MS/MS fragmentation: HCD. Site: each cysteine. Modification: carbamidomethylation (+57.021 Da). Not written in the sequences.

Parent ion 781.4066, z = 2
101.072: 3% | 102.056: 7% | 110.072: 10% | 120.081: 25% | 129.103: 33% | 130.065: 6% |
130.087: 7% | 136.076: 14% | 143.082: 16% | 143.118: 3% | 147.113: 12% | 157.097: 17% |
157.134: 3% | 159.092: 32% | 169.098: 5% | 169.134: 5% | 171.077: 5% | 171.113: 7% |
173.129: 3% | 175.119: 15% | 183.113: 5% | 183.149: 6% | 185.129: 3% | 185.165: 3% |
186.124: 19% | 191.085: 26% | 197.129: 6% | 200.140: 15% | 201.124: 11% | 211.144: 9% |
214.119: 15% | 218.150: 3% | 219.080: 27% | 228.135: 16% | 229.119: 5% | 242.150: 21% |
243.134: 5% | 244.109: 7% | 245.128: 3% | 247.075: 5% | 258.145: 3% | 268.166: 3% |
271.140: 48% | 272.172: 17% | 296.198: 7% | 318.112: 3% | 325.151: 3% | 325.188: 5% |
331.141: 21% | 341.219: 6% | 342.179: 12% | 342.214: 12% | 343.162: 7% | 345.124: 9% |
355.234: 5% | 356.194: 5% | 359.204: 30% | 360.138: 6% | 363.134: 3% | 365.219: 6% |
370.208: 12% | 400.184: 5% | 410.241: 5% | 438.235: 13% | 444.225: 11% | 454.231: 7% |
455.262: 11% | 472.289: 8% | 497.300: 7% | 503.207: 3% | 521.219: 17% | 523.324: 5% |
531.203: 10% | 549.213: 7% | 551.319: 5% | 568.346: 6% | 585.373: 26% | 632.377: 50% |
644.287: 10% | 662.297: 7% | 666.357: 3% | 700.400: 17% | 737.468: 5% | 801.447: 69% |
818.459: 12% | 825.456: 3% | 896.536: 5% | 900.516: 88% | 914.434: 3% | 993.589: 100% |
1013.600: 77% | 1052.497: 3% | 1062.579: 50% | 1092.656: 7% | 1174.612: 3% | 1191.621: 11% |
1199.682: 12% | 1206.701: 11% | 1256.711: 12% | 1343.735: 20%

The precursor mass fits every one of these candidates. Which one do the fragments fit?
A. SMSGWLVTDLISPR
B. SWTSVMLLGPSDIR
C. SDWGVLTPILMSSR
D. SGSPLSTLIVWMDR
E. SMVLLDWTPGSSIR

Best fit: A
b and y ions that find a matching peak: 16 for A, 1 for B, 1 for C, 1 for D and 4 for E.

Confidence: near certain
Assigned peaks: 900.516: y8, 1013.600: y9, 801.447: y7, 159.092: W immonium, 359.204: y3, 219.080: b2, 585.373: y5, 191.085: a2, 331.141: internal SGW, 1343.735: y12, 272.172: y2, 521.219: a5, 700.400: y6, 175.119: y1, 342.179: y3-17, 1256.711: y11, 1199.682: y10, 455.262: y4-17, 444.225: internal SGWL, 531.203: b5-18, 644.287: b6-18, 345.124: b4-18, 472.289: y4, 549.213: b5, 662.297: b6, 568.346: y5-17, 363.134: b4